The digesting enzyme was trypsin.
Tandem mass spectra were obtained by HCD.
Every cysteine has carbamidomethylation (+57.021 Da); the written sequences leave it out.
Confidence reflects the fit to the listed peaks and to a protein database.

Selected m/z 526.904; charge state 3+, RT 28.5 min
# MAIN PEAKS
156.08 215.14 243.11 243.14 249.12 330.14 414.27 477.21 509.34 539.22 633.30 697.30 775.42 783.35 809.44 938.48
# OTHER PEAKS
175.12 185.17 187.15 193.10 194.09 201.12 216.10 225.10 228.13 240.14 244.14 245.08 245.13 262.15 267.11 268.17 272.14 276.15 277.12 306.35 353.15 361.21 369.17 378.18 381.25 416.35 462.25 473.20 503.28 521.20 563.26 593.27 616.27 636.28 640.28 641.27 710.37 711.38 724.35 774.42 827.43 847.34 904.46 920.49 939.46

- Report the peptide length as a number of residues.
  A total of 14 residues.

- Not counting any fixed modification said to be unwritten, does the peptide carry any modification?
  No, none to report.

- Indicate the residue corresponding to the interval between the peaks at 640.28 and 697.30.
  Taking the difference yields 57.02, in agreement with glycine (G), residue mass 57.02.

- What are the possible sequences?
  GENHTPFVGYFSSH (very high, 99%)

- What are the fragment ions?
  y1 = 156.08, y6 = 697.30, b7 = 783.35, y4 = 477.21, y2 = 243.11, b5 = 539.22, y3 = 330.14, y2-H2O = 225.10, y5 = 640.28, b6 = 636.28

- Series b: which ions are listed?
  b5, b6 and b7.

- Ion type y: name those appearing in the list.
  y1, y2, y3, y4, y5 and y6.

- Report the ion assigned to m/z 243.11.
  The annotation at m/z 243.11 is y2, which stands for the last 2 residues (SH), charge 1+.

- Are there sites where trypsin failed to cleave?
  None were missed.